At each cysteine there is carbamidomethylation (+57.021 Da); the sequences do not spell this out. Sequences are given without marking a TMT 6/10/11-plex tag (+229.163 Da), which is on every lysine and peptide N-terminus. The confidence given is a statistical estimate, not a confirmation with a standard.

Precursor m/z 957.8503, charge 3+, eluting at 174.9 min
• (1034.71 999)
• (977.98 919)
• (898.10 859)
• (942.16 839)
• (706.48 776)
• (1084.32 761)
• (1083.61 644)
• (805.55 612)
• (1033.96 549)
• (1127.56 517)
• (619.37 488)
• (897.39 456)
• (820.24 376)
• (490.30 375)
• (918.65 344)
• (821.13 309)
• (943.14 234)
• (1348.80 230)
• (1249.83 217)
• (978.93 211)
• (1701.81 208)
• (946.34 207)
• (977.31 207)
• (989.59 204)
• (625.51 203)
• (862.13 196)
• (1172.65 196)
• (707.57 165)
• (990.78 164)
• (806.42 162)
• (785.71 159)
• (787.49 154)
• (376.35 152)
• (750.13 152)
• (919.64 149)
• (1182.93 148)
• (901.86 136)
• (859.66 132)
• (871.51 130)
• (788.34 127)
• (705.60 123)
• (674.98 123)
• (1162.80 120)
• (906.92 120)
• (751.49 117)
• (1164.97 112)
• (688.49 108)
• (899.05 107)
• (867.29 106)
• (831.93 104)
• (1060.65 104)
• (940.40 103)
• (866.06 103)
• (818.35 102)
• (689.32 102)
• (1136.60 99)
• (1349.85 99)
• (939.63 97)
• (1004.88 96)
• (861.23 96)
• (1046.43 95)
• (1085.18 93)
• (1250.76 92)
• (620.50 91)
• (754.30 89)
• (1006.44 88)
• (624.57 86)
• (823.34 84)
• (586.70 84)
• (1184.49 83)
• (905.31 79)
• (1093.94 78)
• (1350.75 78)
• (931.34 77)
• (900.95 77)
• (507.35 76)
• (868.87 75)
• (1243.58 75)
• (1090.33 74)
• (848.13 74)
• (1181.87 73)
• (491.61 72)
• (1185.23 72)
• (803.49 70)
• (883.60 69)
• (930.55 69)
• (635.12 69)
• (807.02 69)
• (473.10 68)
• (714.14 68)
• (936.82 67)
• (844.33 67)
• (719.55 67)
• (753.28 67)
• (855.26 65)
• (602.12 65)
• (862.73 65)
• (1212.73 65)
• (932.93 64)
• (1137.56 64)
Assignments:
y1 +K 376.35
y2 +N 490.30
y3 +E 619.37
y4 +S 706.48
y5 +V 805.55
y6 +I 918.65
y7 +A 989.59
y8 +A 1060.65
b9 1136.60
b10 +I 1249.83
b10 2+ 625.51
b11 +V 1348.80
b11 2+ 674.98
b13 2+ +QY 820.24
b16 2+ +TAA 942.16
b17 2+ +A 977.98
b18 2+ +I 1033.96
b19 2+ +V 1083.61
b20 2+ +S 1127.56
y4-H2O 688.49
y5-H2O 787.49
y14-H2O 2+ 859.66
b14-H2O 2+ 862.13
b21-H2O 2+ 1182.93
y3 13C 620.50
y4 13C 707.57
y5 13C 806.42
y6 13C 919.64
y7 13C 990.78
b9 13C 1137.56
b10 13C 1250.76
b11 13C 1349.85
Possible peptides:
* NAGLESGFMIVQYTAAAIVSENK [0.99]
Modifications: only the fixed ones | Calculated mass: 2870.5254 Da | Precursor mass error: +1.3 ppm | Intensity explained: 49% | Bond coverage: 12 of 22 | Observed mass: 2870.529 Da

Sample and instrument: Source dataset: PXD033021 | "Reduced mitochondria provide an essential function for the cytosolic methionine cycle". The sample was obtained from Paratrimastix pyriformis. The protease used was trypsin. Acquisition: CID on Orbitrap Fusion. Fragment tolerance: 0.5 m/z.